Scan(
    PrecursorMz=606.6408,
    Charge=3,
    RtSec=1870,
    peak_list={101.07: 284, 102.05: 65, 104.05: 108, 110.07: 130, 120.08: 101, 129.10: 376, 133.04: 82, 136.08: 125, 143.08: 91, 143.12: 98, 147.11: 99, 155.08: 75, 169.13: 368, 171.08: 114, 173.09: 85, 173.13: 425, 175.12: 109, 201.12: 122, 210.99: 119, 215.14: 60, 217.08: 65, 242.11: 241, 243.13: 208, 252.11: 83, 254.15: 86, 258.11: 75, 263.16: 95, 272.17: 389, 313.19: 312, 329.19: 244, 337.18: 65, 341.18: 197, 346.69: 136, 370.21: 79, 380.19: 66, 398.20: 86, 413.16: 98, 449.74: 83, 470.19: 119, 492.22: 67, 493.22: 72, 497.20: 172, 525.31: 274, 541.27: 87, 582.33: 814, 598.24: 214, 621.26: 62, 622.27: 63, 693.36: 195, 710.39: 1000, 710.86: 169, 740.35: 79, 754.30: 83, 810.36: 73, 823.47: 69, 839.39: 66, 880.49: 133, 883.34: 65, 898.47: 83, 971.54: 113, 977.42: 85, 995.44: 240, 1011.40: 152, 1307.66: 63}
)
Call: SGPVGP[Oxidation]P[Oxidation]GEQGIQGPVGPR
Reliability: moderate, 75%
Measured neutral mass: 1816.901 Da
Labelled peaks: 175.12 [y_1+] | 272.17 [y_2+] | 329.19 [y_3+] | 525.31 [y_5+] | 263.16 [y_5++] | 582.33 [y_6+] | 710.39 [y_7+] | 823.47 [y_8+] | 880.49 [y_9+] | 1307.66 [y_13+] | 710.86 [y_14++] | 242.11 [b_3+] | 341.18 [b_4+] | 398.20 [b_5+] | 810.36 [b_9+] | 995.44 [b_11+] | 693.36 [y_7-NH3+] | 380.19 [b_5-H2O+] | 977.42 [b_11-H2O+] | 313.19 [a_4+] | 370.21 [a_5+] | 143.08 [internal-GP[Oxidation]-CO] | 155.08 [internal-GP] | 171.08 [internal-GP[Oxidation]] | 254.15 [internal-GPV] | 258.11 [internal-EQ] | 413.16 [internal-P[Oxidation]P[Oxidation]GE] | 598.24 [internal-P[Oxidation]P[Oxidation]GEQG] | 101.07 [immonium Q] | 102.05 [immonium E]

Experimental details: organism=Actinia fragacea. Experimental condition: extract: SDT buffer protein extract, trypsin digest. The protease used was trypsin. Acquisition: HCD on Q Exactive HF.